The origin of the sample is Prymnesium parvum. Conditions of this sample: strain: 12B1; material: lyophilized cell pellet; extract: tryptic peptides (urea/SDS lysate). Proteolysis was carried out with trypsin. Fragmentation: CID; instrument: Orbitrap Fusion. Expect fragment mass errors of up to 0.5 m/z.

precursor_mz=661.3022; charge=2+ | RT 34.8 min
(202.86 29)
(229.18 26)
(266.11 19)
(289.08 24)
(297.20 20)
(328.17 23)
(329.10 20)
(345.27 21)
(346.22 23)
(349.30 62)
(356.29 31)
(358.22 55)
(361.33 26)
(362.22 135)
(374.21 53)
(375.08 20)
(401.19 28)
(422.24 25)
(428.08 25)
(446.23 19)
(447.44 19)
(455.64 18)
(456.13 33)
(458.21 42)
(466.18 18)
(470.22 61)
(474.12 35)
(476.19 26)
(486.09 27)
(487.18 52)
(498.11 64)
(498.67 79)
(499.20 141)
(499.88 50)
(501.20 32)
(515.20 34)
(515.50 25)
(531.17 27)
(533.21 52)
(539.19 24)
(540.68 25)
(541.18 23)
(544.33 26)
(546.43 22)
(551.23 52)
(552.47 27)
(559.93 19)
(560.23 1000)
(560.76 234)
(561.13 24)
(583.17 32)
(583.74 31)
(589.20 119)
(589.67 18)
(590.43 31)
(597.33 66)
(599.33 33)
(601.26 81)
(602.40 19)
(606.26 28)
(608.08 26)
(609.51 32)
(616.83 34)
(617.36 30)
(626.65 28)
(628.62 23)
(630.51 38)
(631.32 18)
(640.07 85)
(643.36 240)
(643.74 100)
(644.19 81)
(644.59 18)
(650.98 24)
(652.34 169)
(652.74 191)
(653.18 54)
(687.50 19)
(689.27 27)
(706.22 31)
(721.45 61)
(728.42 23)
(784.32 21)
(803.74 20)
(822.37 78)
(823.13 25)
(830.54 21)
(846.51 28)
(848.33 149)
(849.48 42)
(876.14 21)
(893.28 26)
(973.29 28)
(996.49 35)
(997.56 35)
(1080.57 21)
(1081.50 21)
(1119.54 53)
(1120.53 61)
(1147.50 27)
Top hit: AMPEATGDTVSSR
Assignment confidence: firm
Chemical formula: C52H88N16O22S | Theoretical neutral mass: 1320.5980 Da | Cleavages seen: 5 of 12 | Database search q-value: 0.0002 | Protein match: Apple domain-containing protein (AB1Y20_009341, A0AB34K1B9) | Protein positions: 515-527 | Precursor neutral mass: 1320.590 Da | Residues whose order the peaks leave open: A1-M2, P3-A5, G7-V10
Fragment assignments: 349.30 (y3); 721.45 (y7); 822.37 (y8); 560.23 (y11 2+); 601.26 (b6); 1147.50 (b12); 583.17 (b6-H2O); 401.19 (a4); 652.34 (parent-H2O 2+); 602.40 (b6 M+1)